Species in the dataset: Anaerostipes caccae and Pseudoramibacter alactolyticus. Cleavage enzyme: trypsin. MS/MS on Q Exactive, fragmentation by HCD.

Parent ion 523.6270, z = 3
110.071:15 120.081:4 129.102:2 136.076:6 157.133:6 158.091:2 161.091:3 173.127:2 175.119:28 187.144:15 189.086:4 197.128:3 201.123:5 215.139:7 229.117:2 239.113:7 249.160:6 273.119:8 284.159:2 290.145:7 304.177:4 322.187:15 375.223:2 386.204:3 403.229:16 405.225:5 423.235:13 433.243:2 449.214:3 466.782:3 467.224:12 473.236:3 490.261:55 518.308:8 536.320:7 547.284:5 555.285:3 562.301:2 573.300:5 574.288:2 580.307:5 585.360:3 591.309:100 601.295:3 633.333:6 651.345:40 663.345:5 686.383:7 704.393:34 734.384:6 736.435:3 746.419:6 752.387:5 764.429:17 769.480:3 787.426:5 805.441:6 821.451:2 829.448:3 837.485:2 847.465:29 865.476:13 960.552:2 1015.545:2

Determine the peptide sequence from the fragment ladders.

Precursor at m/z 523.6270 and 3+, hence neutral mass 1567.859 Da.

Here is the y series, read from the C-terminus and starting from water plus a proton (19.018):
y1 175.119: +156.101 = R
y2 290.145: +115.026 = D
y3 403.229: +113.084 = L/I
y4 490.261: +87.032 = S
y5 591.309: +101.048 = T
y6 704.393: +113.084 = L/I
y7 805.441: +101.048 = T
Gap from the last y ion to MH+: 763.43 = a stretch of undetermined residues

b-ion ladder, read starting at the N-terminus, from a single proton (1.007):
b ion 322.187: +321.180 = a stretch of undetermined residues
b ion 423.235: +101.048 = T
b ion 536.320: +113.085 = L/I
b ion 651.345: +115.025 = D
b ion 764.429: +113.084 = L/I
b ion 865.476: +101.047 = T

Putting the steps together: [gap 321.180]TLDLTLTSLDR. This is not a full sequence. Any L could be I.

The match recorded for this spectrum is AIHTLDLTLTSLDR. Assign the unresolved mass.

Gap 321.180 -> AIH (321.180)
Its calculated mass is 1567.857 Da, and the precursor gives 1567.859.

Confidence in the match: confident
Fragment matches:
- imm. H, 110.071
- a2, 157.133
- y1-NH3, 158.091
- internal-TS-CO, 161.091
- internal-SL-CO, 173.127
- y1, 175.119
- internal-TL-CO, 187.144
- internal-TS, 189.086
- internal-TL-H2O, 197.128
- internal-SL, 201.123
- internal-TL, 215.139
- internal-LD, 229.117
- internal-HT, 239.113
- y2-NH3, 273.119
- y2, 290.145
- b3-H2O, 304.177
- b3, 322.187
- y3-NH3, 386.204
- y3, 403.229
- b4-H2O, 405.225
- b4, 423.235
- b8^2, 433.243
- internal-HTLD, 467.224
- y4-NH3, 473.236
- y4, 490.261
- b5-H2O, 518.308
- b5, 536.320
- y5-H2O, 573.300
- y5-NH3, 574.288
- y5, 591.309
- b6-H2O, 633.333
- b6, 651.345
- y6-H2O, 686.383
- y6, 704.393
- a7, 736.435
- b7-H2O, 746.419
- b7, 764.429
- y7-H2O, 787.426
- y7, 805.441
- a8, 837.485
- b8-H2O, 847.465
- b8, 865.476
- b9-H2O, 960.552
- y9-H2O, 1015.545